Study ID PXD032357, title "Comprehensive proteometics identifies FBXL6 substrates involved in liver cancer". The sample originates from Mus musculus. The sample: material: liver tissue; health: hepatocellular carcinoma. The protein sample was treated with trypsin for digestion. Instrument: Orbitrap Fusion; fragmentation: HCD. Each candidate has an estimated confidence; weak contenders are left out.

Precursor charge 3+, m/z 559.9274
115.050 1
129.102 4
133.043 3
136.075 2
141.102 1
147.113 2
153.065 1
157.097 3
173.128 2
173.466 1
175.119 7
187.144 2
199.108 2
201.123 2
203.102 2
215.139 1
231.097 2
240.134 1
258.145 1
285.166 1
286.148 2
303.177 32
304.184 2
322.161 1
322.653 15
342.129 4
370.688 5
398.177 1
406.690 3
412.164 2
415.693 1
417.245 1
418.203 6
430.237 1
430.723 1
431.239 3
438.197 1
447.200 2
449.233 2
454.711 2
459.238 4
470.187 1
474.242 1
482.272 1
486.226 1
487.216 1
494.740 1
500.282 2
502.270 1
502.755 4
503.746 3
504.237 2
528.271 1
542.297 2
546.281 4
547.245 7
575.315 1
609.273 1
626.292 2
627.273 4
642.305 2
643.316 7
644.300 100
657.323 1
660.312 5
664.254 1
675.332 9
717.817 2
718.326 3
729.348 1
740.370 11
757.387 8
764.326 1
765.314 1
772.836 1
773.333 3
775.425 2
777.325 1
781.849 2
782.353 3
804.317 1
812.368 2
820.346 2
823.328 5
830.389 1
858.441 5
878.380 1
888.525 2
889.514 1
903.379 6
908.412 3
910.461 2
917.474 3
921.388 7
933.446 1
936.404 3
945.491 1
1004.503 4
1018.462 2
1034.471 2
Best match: VGTK(gg)C(cam)C(cam)TLPEDQR
Conf.: 0.99
Lower-ranked matches: none
PTMs: a diglycine remnant of ubiquitin on K4, carbamidomethylation on C5 and carbamidomethylation on C6
Elemental formula: C66H112N22O25S2
Calculated monoisotopic mass: 1676.7610 Da
Precursor mass error: -0.4 ppm
Explained intensity: 60%
Backbone bonds with an ion: 11 of 12
From protein: Albumin (Alb, P07724)
Position in protein: 457-469
Neutral mass: 1676.760 Da
Order taken from the database: V1-G2
Marked peaks:
a2 129.10
imm C(cam) 133.04
b2 157.10
y1 175.12
internal-TL-CO 187.14
internal-TL 215.14
b3-H2O 240.13
b3 258.15
y2-H2O 285.17
y2-NH3 286.15
y2 303.18
y5++ 322.65
internal-PED 342.13
y3 418.20
internal-PEDQ 470.19
b4-H2O 482.27
b4 500.28
y4 547.25
y5-H2O 626.29
y5-NH3 627.27
b5-H2O 642.31
y5 644.30
b5 660.31
internal-TK(gg)C(cam)C(cam) 664.25
y6 757.39
b6 820.35
y7 858.44
b7-H2O 903.38
b7 921.39
y8 1018.46
b8 1034.47